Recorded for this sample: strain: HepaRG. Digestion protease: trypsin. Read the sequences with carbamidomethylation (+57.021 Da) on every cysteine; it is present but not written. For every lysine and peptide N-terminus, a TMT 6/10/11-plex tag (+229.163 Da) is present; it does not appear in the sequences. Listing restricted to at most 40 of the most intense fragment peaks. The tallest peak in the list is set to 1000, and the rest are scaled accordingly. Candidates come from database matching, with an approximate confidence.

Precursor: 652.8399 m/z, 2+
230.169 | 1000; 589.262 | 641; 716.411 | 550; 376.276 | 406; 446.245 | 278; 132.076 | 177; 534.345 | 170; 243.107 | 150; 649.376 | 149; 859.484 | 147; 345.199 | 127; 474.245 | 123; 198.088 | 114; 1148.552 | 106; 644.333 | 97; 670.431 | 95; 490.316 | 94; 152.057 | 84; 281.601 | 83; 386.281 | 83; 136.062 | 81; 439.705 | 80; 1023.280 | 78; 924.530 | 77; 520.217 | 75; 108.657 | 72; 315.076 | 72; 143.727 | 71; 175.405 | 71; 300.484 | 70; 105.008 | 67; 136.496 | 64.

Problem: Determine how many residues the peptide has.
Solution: Its length is 7 residues.

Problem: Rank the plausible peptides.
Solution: {"DEDPENK": 0.95}

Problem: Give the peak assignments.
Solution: {"whole tag": 230.169, "b3": 589.262, "y4": 716.411, "y1": 376.276, "a2": 446.245, "b1": 345.199, "b2": 474.245, "parent-NH3++": 644.333, "y2": 490.316}